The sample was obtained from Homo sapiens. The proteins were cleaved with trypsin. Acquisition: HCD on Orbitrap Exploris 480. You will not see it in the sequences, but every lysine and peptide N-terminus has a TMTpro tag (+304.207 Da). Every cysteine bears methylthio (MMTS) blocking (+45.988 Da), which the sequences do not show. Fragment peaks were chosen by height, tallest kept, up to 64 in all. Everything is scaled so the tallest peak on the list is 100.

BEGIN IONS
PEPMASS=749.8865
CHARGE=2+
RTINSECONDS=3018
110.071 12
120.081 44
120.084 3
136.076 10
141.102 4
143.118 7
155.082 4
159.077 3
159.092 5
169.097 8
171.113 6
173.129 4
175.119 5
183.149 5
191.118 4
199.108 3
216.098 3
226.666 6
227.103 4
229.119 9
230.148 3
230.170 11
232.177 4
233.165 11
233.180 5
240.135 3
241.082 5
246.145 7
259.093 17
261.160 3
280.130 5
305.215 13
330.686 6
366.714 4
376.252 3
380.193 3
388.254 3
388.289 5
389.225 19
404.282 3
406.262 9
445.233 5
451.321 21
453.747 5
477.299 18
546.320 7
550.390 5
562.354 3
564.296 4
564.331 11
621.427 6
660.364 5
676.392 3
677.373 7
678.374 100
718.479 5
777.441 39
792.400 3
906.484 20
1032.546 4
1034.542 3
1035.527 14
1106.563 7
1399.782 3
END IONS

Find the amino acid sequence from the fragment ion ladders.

The precursor ion at m/z 749.8865 carries charge 2+, so its neutral mass is 1497.758 Da.

b ladder as read from the N-terminus, with a proton (1.007) as the base:
b1 406.262: +405.255 = T with the terminal +304.21
b2 477.299: +71.037 = A
b3 564.331: +87.032 = S
b4 678.374: +114.043 = N
b5 777.441: +99.067 = V
b6 906.484: +129.043 = E
b7 1035.527: +129.043 = E
b8 1106.563: +71.036 = A
Step from the last b ion to MH+ less water: 374.19 = a gap, left open

Combined: TASNVEEA[374.19 Da]. These steps give only the mass of each gap.

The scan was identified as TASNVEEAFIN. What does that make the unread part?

Gap 374.19 -> FIN (374.195)
Whole peptide: calculated 1497.764 Da, measured 1497.758.

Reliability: 99%
Ion assignments: 678.37 b_4; 120.08 imm F; 777.44 b_5; 906.48 b_6; 477.30 b_2; 259.09 EE internal; 1035.53 b_7; 305.22 cleaved tag; 233.17 FI-28 internal; 564.33 b_3; 406.26 b_1; 229.12 y_2-17; 246.15 y_2; 1106.56 b_8; 546.32 b_3-18; 241.08 EE-18 internal; 660.36 b_4-18; 159.08 AS internal; 261.16 FI internal